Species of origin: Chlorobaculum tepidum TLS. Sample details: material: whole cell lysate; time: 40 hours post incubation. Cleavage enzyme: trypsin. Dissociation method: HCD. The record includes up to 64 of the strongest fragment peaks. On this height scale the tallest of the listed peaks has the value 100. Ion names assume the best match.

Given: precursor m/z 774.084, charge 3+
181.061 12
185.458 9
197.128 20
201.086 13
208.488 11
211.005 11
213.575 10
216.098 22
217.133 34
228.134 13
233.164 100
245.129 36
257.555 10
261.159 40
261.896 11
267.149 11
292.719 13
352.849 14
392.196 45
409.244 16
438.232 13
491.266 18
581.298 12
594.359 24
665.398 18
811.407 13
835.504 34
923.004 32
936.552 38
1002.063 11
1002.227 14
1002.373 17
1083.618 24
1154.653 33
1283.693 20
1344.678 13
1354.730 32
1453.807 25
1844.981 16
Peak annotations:
m/z 201.086: int(AE)
m/z 216.098: int(SQ)
m/z 217.133: int(PF-CO)
m/z 233.164: a2+
m/z 245.129: int(PF)
m/z 261.159: b2+
m/z 392.196: int(PFF)
m/z 409.244: y3+
m/z 491.266: int(PFFV)
m/z 594.359: y5+
m/z 665.398: y6+
m/z 835.504: y8+
m/z 923.004: y17++
m/z 936.552: y9+
m/z 1083.618: y10+
m/z 1154.653: y11+
m/z 1283.693: y12+
m/z 1354.730: y13+
m/z 1453.807: y14+
m/z 1844.981: y17+
Plausible peptides:
- FLSQPFFVAEAFTGLAGKYVK (99%)
Formula: C114H166N24O28 | Explained intensity: 72% | Bonds covered: 12 of 20 | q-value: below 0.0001 | Protein: ATP synthase subunit beta 2 (atpD2, Q8KAC9) | Residues the ladder does not order: F1-L2, S3-Q4, P5-F7, G14-L15, G17-K18, Y19-K21